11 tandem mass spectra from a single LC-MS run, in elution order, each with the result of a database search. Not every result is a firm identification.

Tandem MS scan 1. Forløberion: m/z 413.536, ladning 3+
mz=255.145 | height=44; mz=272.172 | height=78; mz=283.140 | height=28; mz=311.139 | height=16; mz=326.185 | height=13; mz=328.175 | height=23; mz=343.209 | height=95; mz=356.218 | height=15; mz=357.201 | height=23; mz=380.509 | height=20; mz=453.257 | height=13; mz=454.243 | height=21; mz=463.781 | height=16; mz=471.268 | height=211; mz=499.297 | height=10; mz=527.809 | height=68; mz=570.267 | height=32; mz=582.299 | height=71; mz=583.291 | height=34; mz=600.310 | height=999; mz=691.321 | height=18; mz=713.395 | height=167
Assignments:
y6+: 691.321
y10++: 570.267
Best match: VPDVHGEAQMR - about even, 60%; or none of these - about even, 40%
Probably mixed in: LIEQAPR, charge 2, m/z 413.74; its peaks: y2+ 272.172, y3+ 343.209, b3+ 356.218, y4+ 471.268, y5+ 600.310, y6+ 713.395

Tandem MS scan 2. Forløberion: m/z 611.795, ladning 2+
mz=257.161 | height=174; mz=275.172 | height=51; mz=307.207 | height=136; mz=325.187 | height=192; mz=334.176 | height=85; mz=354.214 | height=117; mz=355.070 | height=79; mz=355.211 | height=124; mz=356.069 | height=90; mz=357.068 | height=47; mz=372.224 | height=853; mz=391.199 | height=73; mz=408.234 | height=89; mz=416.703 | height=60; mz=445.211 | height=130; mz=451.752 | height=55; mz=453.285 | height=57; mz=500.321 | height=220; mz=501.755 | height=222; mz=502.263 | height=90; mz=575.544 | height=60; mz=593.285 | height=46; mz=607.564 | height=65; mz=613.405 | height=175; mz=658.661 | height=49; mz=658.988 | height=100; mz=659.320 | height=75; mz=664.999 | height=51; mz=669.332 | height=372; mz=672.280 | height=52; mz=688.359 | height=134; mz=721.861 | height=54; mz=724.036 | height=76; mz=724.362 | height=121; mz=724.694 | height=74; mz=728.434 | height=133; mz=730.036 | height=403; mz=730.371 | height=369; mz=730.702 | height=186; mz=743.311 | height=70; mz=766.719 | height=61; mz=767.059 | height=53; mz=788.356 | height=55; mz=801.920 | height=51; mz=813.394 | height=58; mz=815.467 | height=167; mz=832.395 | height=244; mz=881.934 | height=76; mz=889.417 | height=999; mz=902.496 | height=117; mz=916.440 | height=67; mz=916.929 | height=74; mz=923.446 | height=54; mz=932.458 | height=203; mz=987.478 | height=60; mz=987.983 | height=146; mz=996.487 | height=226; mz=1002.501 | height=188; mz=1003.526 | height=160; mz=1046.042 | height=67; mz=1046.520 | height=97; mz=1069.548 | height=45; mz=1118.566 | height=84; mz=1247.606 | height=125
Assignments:
y3+ +HAK: 355.211
y6+ +GQE: 669.332
y7+ +Y: 832.395
y7++: 416.703
y8+ +G: 889.417
y8++: 445.211
y9+ +I: 1002.501
y9++: 501.755
b3+ +GYI: 334.176
b4+ +G: 391.199
Best match: GYIGYGQEHAK - almost certain, 99%
Probably mixed in: KQPVQTC(cam)NLKEDTSSDIKPGAK, charge 4, m/z 611.82; its peaks: b2+ 257.161, y3+ 275.172, b3+ 354.214, y4+ 372.224, b4+ 453.285, y5+ 500.321, y6+ 613.405, y7+ 728.434, y8+ 815.467, y9+ 902.496, b9+ 1069.548, y11+ 1118.566, y12+ 1247.606

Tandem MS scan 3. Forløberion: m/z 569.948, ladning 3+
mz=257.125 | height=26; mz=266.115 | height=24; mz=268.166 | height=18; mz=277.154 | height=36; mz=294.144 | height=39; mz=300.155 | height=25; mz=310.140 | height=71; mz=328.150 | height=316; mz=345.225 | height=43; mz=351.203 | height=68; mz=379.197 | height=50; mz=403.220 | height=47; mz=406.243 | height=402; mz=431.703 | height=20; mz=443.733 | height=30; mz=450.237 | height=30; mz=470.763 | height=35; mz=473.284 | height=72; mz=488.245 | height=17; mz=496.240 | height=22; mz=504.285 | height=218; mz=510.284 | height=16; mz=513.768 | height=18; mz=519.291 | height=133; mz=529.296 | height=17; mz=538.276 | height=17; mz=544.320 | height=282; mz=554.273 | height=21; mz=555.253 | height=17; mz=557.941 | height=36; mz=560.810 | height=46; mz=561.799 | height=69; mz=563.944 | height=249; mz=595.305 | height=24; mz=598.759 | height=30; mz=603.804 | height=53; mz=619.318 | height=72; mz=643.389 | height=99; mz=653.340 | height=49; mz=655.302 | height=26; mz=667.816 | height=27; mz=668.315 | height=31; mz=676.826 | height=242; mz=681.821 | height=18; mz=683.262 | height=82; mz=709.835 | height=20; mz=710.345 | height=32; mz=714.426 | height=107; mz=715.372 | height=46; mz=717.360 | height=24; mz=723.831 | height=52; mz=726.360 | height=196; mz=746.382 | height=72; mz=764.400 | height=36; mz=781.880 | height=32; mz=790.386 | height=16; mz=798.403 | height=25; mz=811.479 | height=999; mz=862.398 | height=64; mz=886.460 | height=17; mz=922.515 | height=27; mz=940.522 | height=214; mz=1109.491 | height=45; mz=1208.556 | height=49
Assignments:
y8++: 504.285
y9++ +D: 561.799
y10++ +D: 619.318
y11++ +D: 676.826
y12++ +V: 726.360
y13++ +Q: 790.386
b2+ +QQ: 257.125
y11-H2O++: 667.816
y11-NH3++: 668.315
y12-H2O++: 717.360
y13-NH3++: 781.880
b6-H2O+: 683.262
b10-H2O++: 598.759
b11-H2O++: 655.302
b12-H2O++: 723.831
p-H2O+++: 563.944
Best match: QQVDDDLRDEIHPK - highly likely, 90%
Probably mixed in: TPEPAVAQVAR, charge 2, m/z 569.81; its peaks: b3+ 328.150, y3+ 345.225, y4+ 473.284, b5+ 496.240, y5+ 544.320, b6+ 595.305, y6+ 643.389, y7+ 714.426, y8+ 811.479, y9+ 940.522

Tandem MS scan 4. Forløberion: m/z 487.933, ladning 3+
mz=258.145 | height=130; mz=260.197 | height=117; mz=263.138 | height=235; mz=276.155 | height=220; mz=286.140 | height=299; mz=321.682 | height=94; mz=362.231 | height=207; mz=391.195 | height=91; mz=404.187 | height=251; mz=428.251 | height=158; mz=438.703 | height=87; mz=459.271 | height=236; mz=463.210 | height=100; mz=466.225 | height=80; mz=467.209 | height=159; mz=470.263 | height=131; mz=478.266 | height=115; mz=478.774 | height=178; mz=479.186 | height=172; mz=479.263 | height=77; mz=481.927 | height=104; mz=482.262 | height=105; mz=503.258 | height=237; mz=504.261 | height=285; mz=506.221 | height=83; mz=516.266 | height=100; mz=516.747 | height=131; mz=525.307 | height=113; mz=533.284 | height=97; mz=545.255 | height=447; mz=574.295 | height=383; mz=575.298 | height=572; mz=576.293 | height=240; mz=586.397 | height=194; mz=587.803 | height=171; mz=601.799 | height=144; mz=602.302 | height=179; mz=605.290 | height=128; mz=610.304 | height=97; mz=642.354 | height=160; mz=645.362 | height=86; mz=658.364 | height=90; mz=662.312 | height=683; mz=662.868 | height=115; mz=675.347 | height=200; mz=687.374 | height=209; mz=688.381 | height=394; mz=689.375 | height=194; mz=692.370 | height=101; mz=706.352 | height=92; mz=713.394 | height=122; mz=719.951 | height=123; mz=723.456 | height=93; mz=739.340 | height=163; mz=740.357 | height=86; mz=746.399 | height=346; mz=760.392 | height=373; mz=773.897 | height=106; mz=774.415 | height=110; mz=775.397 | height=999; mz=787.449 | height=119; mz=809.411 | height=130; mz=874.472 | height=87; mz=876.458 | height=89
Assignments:
y2+ +LK: 260.197
y6+: 586.397
y7+ +H: 723.456
y7++: 362.231
y14++: 662.868
b7+: 610.304
b8+ +E: 739.340
b9++ +H: 438.703
b10++ +G: 467.209
b11++ +V: 516.747
b12++ +G: 545.255
b13++ +L: 601.799
p-H2O+++: 481.927
p-NH3+++: 482.262
b13++ 13C: 602.302
Best match: HGGSISAEHGVGLLK - almost certain, 99%
Probably mixed in: VVIGVDSER, charge 2, m/z 487.27; its peaks: y3+ 391.195, y4+ 506.221, y5+ 605.290, y6+ 662.312, y7+ 775.397, y8+ 874.472

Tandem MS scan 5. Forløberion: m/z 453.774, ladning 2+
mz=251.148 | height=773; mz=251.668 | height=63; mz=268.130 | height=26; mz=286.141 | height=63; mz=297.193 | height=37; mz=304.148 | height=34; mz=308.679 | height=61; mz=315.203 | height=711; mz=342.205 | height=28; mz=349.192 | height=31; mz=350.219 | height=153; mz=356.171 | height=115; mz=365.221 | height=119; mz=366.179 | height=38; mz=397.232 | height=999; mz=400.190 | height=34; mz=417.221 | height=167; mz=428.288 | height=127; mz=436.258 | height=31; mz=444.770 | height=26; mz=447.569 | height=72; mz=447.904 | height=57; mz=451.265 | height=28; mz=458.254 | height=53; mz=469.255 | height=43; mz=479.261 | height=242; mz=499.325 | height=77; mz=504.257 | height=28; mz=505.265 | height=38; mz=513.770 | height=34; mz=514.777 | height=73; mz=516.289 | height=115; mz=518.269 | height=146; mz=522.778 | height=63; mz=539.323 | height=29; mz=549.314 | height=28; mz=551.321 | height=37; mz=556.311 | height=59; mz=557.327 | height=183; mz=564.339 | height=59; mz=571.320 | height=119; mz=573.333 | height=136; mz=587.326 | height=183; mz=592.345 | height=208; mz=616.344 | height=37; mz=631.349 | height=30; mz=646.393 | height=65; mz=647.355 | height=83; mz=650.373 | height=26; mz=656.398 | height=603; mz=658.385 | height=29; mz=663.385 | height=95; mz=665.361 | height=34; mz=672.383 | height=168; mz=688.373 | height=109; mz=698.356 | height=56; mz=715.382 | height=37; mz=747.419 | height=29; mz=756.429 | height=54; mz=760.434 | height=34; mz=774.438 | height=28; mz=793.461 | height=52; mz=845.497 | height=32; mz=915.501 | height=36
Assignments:
y3+ +PAK: 315.203
y4+ +I: 428.288
y5+ +E: 557.327
y6+ +V: 656.398
y7+ +H: 793.461
y7++: 397.232
b2+ +LH: 251.148
b3+ +V: 350.219
b4+ +E: 479.261
b5+ +I: 592.345
b7+ +PA: 760.434
y3-H2O+: 297.193
y5-H2O+: 539.323
a4+: 451.265
p-H2O++: 444.770
internal VEI: 342.205
internal HVE: 366.179
Best match: LHVEIPAK - almost certain, 99%
Probably mixed in: KLVTGFQAVNQR, charge 3, m/z 454.26; its peaks: y3+ 417.221, b5+ 499.325, y4+ 516.289, y5+ 587.326, b6+ 646.393, y6+ 715.382

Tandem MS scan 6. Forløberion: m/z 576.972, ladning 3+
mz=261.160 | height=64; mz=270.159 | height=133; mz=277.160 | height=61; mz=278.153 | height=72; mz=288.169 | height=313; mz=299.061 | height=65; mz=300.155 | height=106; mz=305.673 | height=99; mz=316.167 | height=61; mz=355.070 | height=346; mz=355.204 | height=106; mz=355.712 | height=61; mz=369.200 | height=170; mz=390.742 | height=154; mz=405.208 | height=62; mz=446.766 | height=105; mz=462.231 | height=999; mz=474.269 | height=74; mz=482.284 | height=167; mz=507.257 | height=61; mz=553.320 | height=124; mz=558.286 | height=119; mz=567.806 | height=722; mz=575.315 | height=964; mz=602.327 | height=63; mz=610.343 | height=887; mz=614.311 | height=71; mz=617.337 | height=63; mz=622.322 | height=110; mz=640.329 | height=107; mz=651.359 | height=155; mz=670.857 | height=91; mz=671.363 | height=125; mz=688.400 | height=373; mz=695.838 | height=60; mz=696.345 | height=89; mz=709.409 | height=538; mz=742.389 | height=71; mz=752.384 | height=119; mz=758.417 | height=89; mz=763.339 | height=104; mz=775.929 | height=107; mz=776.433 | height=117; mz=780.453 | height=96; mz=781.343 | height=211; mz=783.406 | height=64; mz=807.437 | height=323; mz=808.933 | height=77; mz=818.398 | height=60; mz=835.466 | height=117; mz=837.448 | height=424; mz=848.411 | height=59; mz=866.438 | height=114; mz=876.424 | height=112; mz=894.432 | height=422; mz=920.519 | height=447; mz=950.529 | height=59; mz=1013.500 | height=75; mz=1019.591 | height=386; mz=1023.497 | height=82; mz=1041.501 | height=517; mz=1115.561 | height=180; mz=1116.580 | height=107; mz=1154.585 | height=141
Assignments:
y3+ +TER: 405.208
y4+ +G: 462.231
y5+ +I: 575.315
y6+ +I: 688.400
y7+ +F: 835.466
b8+: 781.343
b9+ +L: 894.432
b10+ +F: 1041.501
b11+ +I: 1154.585
y5-NH3+: 558.286
b8-H2O+: 763.339
b9-H2O+: 876.424
b10-H2O+: 1023.497
a9+: 866.438
a10+: 1013.500
Best match: EEVHTAGGLFIIGTER - highly likely, 90%
Probably mixed in: LVTLHAGDIVVGALGHR, charge 3, m/z 576.67; its peaks: y3+ 369.200, y4+ 482.284, y5+ 553.320, y6+ 610.343, y7+ 709.409, b8+ 807.437, b9+ 920.519, b10+ 1019.591

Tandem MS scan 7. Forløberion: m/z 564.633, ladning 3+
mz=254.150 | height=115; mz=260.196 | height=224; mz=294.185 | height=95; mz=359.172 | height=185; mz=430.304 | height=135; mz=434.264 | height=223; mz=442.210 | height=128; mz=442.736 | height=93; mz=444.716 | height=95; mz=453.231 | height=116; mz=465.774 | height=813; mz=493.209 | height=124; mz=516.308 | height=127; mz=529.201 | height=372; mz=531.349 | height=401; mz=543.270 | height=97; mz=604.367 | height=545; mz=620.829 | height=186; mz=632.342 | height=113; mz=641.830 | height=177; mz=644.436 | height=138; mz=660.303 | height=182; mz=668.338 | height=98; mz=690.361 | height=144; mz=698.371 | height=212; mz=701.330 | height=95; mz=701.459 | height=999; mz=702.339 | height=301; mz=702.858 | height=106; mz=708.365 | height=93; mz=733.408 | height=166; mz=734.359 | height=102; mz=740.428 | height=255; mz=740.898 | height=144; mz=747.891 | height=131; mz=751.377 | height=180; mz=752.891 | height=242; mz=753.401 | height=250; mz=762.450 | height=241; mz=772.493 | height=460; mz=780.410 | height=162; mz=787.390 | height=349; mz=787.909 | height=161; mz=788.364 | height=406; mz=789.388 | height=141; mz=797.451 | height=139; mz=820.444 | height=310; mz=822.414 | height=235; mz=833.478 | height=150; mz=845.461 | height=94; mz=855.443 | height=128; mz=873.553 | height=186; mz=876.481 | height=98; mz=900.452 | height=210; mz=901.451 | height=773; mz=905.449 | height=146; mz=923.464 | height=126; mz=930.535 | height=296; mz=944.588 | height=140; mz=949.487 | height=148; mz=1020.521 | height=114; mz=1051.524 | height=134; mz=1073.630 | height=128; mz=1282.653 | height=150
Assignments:
y4+: 434.264
y6+ +GI: 604.367
y7+ +E: 733.408
y8+ +S: 820.444
y9+ +E: 949.487
y10+ +A: 1020.521
y15-H2O++: 787.909
Best match: VLPNFTAESEGITSVK - highly likely, 90%

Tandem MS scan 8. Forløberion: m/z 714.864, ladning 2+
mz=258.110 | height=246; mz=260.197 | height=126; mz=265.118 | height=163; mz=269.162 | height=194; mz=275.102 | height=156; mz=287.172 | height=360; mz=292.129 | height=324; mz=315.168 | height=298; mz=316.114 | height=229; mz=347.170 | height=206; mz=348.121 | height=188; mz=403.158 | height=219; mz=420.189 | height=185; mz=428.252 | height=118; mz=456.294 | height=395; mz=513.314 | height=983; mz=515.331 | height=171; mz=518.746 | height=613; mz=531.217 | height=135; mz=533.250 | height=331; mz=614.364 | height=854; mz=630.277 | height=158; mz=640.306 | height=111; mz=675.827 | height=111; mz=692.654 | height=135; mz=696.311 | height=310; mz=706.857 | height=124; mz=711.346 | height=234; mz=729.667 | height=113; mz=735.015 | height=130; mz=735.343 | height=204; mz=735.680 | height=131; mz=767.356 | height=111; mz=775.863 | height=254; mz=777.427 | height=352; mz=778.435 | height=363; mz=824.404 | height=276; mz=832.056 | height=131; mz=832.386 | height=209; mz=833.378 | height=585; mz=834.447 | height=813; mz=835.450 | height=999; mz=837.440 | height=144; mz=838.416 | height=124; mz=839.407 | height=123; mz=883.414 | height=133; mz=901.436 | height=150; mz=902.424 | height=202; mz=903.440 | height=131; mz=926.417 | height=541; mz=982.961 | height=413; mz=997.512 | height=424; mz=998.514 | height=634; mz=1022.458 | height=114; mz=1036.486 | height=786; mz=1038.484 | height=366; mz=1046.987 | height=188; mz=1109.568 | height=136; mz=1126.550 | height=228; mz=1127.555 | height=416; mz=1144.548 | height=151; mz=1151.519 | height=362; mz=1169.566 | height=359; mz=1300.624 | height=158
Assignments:
y2+ +IK: 260.197
y10+: 1169.566
y11+ +M: 1300.624
b3+ +KMS: 347.170
b9+: 1022.458
b10-H2O+: 1151.519
Best match: KMSFDDLNAFIK - highly likely, 90%
Probably mixed in: GTGVISAEDAIEYGYTGPALR, charge 3, m/z 714.02; its peaks: b4+ 315.168, b5+ 428.252, y4+ 456.294, y5+ 513.314, y6+ 614.364, y7+ 777.427, y8+ 834.447, y9+ 997.512, y10+ 1126.550

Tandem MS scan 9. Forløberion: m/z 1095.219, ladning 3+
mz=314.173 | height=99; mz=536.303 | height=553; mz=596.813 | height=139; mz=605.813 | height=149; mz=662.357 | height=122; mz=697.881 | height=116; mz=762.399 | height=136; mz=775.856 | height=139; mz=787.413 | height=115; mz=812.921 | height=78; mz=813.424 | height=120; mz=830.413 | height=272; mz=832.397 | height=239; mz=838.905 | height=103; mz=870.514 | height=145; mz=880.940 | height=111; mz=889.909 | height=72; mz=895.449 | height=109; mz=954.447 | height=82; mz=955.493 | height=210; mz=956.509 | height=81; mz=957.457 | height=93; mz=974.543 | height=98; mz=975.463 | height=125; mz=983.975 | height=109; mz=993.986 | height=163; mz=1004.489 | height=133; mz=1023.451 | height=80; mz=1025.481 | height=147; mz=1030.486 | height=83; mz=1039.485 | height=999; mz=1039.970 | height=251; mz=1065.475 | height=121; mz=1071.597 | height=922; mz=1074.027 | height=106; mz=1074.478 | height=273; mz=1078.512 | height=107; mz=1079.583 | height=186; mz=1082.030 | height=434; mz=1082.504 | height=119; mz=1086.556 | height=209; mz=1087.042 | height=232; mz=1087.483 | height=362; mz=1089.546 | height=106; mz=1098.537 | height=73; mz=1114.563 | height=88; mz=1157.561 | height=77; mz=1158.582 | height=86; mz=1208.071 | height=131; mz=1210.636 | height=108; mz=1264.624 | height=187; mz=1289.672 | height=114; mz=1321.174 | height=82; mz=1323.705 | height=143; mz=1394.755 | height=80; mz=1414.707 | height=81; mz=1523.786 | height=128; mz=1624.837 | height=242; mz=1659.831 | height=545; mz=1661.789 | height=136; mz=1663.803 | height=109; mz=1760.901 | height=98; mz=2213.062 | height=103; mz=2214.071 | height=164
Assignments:
y9+: 974.543
y10+ +P: 1071.597
y10++: 536.303
y12+ +SM: 1289.672
y16+: 1659.831
y16++: 830.413
y17++ +T: 880.940
b7+: 787.413
b9+ +PA: 955.493
b12+ +PSA: 1210.636
b12++: 605.813
b13+ +I: 1323.705
b13++: 662.357
b14+ +A: 1394.755
b14++: 697.881
b15+ +E: 1523.786
b15++: 762.399
b16+ +T: 1624.837
b16++: 812.921
b22+: 2213.062
y22-H2O+: 2214.071
b12-H2O++: 596.813
b18-H2O+: 1760.901
p-NH3+++: 1089.546
internal IAE: 314.173
b16++ 13C: 813.424
Best match: APYRVEAPAPSAIAETPGSESMPPFGNLALSR - highly likely, 90%

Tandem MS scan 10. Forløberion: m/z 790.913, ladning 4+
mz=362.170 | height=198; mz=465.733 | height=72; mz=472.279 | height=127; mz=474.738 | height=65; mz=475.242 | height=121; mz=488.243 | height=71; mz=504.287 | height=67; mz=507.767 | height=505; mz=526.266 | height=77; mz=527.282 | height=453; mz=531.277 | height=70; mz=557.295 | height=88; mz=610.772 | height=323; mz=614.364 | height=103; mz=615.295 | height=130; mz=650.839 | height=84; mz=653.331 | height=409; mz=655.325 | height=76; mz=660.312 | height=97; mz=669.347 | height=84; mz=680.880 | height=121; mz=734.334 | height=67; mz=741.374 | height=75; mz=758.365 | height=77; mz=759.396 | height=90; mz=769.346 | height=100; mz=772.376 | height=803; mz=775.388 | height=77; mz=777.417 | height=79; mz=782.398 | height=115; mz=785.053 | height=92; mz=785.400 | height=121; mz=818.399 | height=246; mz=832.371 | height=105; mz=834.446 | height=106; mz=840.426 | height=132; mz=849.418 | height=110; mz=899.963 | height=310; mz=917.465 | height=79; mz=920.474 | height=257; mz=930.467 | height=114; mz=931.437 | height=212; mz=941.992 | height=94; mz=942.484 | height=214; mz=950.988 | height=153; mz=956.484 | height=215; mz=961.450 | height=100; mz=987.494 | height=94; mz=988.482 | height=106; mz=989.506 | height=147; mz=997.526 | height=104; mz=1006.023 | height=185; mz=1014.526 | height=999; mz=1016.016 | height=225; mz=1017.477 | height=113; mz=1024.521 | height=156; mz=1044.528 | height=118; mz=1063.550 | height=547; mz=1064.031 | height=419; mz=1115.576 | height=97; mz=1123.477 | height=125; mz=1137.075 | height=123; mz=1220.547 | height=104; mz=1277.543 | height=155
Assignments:
y5+: 527.282
y7+ +YQ: 818.399
y8+ +V: 917.465
y9+ +P: 1014.526
y9++: 507.767
y10++ +V: 557.295
b9+: 849.418
b10++ +V: 474.738
b11++ +I: 531.277
b18++: 950.988
b19++ +F: 1024.521
y17-H2O++: 1006.023
b9-NH3+: 832.371
b10-H2O+: 930.467
b10-NH3+: 931.437
b10-H2O++: 465.733
b11-NH3+: 1044.528
b12-NH3+: 1115.576
b18-H2O++: 941.992
b18-NH3++: 942.484
b19-NH3++: 1016.016
internal PLWE: 526.266
Best match: QPGMHAAGVVIADKPLWEFVPVYQPPGEK - highly likely, 90%

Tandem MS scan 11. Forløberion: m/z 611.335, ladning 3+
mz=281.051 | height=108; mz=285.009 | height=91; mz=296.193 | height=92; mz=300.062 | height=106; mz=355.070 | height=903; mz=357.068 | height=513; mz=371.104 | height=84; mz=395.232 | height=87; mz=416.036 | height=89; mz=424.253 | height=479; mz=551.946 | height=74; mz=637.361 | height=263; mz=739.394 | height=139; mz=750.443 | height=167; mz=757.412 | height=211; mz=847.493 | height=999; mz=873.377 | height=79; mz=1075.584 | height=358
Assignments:
y3+ +TFK: 395.232
y5+ +LE: 637.361
y6+ +L: 750.443
y7+ +P: 847.493
y7++: 424.253
y9+ +PM: 1075.584
b7+: 757.412
b3-H2O+: 296.193
b7-H2O+: 739.394
Best match: LLSLSNEPMPLLETFK - highly likely, 90%

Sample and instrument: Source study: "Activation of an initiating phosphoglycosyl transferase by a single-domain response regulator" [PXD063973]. The specimen is from Myxococcus xanthus DK 1622. Sample conditions: strain: DK1622 background; material: cells. Digestion: trypsin. Peptides were fragmented with HCD and the spectra were recorded on Orbitrap Exploris 480.